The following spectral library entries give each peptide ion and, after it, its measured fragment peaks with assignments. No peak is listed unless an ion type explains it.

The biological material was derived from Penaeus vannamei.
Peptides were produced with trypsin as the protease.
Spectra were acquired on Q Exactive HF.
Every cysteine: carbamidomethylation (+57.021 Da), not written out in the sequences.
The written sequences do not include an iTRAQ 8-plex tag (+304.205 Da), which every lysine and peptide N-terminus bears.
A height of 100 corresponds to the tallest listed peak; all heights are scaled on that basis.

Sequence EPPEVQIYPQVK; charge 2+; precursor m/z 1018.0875
101.071 | 2 <imm Q>
136.076 | 3 <imm Y>
195.112 | 2 <int(PP)>
199.108 | 1 <int(PE-CO)>
226.118 | 6 <int(PQ)>
227.101 | 3 <int(PE)>
228.134 | 1 <int(VQ)>
305.209 | 8 <intact tag>
324.155 | 8 <int(PPE)>
326.168 | 3 <int(PEV)>
406.258 | 10 <a1>
423.224 | 10 <int(PPEV)>
434.253 | 100 <b1>
451.316 | 22 <y1>
454.230 | 3 <int(PEVQ)>
531.305 | 5 <b2>
550.385 | 7 <y2>
551.283 | 12 <int(PPEVQ)>
567.314 | 2 <int(PEVQI)>
664.367 | 12 <int(PPEVQI)>
678.448 | 2 <y3>
730.375 | 2 <int(PEVQIY)>
752.935 | 1 <y10++>
757.397 | 4 <b4>
775.497 | 45 <y4>
801.463 | 26 <y11++>
856.469 | 3 <b5>
938.560 | 14 <y5>
984.527 | 5 <b6>
1051.650 | 4 <y6>
1097.615 | 4 <b7>
1162.676 | 2 <y7-NH3>
1179.701 | 3 <y7>
1260.684 | 5 <b8>
1278.766 | 2 <y8>
1504.865 | 2 <y10>
1601.920 | 11 <y11>
Chance of being right: 0.99